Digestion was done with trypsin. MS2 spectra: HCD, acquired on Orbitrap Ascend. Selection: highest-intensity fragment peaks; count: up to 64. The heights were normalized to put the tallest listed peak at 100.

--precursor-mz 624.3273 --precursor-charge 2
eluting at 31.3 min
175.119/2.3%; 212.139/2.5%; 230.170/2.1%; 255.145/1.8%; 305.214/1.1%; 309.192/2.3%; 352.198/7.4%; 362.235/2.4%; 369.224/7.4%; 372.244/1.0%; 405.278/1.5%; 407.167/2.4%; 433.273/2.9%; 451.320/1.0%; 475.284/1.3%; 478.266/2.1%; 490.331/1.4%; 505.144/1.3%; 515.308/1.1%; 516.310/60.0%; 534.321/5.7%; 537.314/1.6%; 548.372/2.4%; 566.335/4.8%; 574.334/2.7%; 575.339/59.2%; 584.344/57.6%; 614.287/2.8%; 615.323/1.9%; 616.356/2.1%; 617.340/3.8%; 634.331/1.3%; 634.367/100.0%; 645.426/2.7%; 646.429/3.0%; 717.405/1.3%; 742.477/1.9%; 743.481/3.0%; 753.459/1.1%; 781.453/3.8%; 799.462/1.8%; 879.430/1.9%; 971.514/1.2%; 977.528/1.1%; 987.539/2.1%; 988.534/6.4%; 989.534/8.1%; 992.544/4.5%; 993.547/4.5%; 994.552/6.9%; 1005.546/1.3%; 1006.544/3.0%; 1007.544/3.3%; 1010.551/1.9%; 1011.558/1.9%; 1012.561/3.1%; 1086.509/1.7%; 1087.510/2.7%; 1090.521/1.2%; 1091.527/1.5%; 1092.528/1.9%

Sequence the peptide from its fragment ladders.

Precursor: m/z 624.3273; charge: 2+; neutral mass: 1246.640 Da.

y ions read from the C-terminal end; the starting point is water plus a proton (19.018):
y1 175.119: +156.101 = R
y3 369.224: +194.105 = possibly P + P
y5 537.314: +168.090 = tentatively A + P, order unknown
y6 634.367: +97.053 = P
Final y -> MH+: 613.28 = a gap of unknown composition

b series, read from the N-terminus, starting from a proton (1.007):
b1 362.235: +361.228 = G with the terminal +304.21
b2 433.273: +71.038 = A
b3 614.287: +181.014 = T(+79.97)
b 879.430: +265.143 = a gap of unknown composition
Gap from the last b ion to MH+ - H2O: 350.21 = a gap of unknown composition

These steps get as far as [+304.2071]-GAT[+79.9663]P(168.090 Da)(194.105 Da)R, leaving the gaps open.

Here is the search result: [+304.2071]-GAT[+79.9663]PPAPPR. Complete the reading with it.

PA weighs 168.090, for the gap of 168.090.
PP weighs 194.106, for the gap of 194.105.
The peptide's calculated mass is 1246.640 Da.

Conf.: near certain
Ion assignments: y(1)+ (175.119), y(3)+ (369.224), y(5)+ (537.314), y(6)+ (634.367), b(1)+ (362.235), b(2)+ (433.273), b(3)+ (614.287), b(6)+ (879.430), y(2)-NH3+ (255.145), y(3)-NH3+ (352.198), y(6)-NH3+ (617.340), y(7)-H3PO4+ (717.405), b(3)-H3PO4+ (516.310), b(6)-H3PO4+ (781.453), a(2)+ (405.278), precursor-H3PO4++ (575.339), precursor-H2O++ (615.323), cleaved tag (305.214)